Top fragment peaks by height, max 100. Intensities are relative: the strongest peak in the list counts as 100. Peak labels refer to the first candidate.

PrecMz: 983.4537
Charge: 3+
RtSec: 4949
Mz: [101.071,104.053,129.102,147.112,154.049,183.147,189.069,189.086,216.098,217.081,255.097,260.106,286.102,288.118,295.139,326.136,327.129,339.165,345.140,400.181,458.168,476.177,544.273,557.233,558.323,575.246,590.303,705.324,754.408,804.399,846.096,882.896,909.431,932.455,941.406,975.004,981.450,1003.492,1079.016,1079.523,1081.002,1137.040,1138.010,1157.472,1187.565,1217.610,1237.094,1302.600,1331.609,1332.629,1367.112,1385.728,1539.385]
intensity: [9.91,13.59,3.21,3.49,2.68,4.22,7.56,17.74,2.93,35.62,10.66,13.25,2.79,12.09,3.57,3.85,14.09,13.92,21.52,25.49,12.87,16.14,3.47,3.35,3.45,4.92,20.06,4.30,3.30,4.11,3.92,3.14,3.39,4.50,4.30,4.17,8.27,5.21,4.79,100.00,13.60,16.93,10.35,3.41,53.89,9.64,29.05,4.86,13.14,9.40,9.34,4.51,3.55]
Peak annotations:
- 590.303: y5
- 705.324: y6
- 804.399: y7
- 932.455: y8
- 1003.492: y9
- 1217.610: y11
- 1332.629: y12
- 981.450: y17^2
- 1079.523: y19^2
- 1137.040: y20^2
- 1187.565: y21^2
- 1237.094: y22^2
- 1302.600: y23^2
- 217.081: b2
- 288.118: b3
- 345.140: b4
- 476.177: b5
- 575.246: b6
- 327.129: b4-H2O
- 458.168: b5-H2O
- 557.233: b6-H2O
- 189.086: a2
- 189.069: GM internal
- 260.106: AGM internal
- 101.071: Imm-Q
- 104.053: Imm-M
Sequence: SEAGMVTDPVTC(+57.02)RPDN(+0.98)TLAQVDALC(+57.02)AR [0.98]
Mods: carbamidomethylation on C12, deamidation on N16 and carbamidomethylation on C25 | Chemical formula: C119H198N36O45S3 | Intensity explained: 73% | Observed mass: 2947.339 Da

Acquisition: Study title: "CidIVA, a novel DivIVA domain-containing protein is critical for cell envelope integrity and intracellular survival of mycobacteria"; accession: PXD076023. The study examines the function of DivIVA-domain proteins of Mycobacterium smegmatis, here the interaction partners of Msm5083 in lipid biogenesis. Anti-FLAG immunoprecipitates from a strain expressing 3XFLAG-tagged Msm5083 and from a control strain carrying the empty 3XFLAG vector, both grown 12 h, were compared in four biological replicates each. Sample conditions: organism: Mycobacterium smegmatis; material: cell lysate immunoprecipitate; treatment: anti-FLAG pull-down; time: 12 h growth. enzyme=trypsin. The fragmentation method was HCD, and the measurements were made on orbitrap.